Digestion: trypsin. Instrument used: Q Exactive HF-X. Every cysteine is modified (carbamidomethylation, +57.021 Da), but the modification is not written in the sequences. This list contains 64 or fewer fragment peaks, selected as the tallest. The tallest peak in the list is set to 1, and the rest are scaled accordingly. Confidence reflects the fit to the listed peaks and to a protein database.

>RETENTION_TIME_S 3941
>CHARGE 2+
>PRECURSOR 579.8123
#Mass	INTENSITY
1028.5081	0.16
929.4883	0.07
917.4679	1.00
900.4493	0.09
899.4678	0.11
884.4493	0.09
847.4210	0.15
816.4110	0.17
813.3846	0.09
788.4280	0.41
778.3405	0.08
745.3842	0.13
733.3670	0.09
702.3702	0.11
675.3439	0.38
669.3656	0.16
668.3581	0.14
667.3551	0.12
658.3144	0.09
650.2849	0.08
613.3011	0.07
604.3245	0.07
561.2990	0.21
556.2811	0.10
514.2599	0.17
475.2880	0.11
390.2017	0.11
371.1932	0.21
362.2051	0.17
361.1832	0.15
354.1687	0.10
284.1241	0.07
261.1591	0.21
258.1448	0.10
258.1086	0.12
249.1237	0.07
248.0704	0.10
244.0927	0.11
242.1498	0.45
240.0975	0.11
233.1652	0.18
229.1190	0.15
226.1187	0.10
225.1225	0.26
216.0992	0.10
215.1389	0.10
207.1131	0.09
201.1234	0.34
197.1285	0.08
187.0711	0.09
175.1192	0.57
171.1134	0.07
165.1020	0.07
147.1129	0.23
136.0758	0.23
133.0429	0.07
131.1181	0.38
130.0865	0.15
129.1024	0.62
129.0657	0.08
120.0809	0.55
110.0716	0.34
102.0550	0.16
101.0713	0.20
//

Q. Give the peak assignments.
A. {"175.1192": "y1", "361.1832": "y3", "561.2990": "y5", "675.3439": "y6", "788.4280": "y7", "917.4679": "y8", "242.1498": "b2", "371.1932": "b3", "658.3144": "y6-17", "900.4493": "y8-17", "1028.5081": "y9-17", "514.2599": "y9-18(2+)", "225.1225": "b2-17", "354.1687": "b3-17", "101.0713": "Q immonium", "102.0550": "E immonium"}

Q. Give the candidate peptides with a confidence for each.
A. LQELNSIADR (0.90)

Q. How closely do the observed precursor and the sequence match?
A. The error is +5.2 ppm relative to the theoretical m/z of 579.8093.

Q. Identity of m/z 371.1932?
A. The signal at m/z 371.1932 is annotated b3: the first 3 residues (LQE), charge 1+.